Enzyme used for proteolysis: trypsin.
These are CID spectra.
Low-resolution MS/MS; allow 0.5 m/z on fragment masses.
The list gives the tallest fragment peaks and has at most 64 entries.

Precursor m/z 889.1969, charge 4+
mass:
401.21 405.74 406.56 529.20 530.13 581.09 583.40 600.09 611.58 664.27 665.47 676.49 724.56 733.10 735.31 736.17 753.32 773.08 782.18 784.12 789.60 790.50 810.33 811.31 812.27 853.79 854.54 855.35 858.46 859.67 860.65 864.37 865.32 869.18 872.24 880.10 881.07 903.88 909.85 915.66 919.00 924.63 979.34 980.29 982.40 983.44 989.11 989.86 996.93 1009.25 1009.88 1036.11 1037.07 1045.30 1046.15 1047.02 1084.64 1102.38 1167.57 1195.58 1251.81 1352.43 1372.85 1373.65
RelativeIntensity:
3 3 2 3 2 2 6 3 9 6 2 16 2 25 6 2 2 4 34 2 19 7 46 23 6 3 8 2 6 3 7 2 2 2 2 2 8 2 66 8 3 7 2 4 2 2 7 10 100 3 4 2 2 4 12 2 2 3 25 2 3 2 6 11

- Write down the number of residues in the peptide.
  The peptide is 31 residues long.

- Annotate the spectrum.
  401.21: y3, 529.20: y4, 810.33: y7, 405.74: y7++, 982.40: y9, 611.58: y12++, 782.18: y15++, 924.63: y17++, 989.11: y18++, 1102.38: y20++, 676.49: b11++, 789.60: b13++, 996.93: b16++, 909.85: b15-H2O++, 733.10: b12++ or y14++, 811.31: y7 isotope, 983.44: y9 isotope

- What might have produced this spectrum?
  (tmt)-AFEDTADDAGELIEERPPFPAATAPLAQPER
Chance of being right: 99%

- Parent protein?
  Splicing regulator ARVCF (Arvcf, P98203), residues 302 to 332.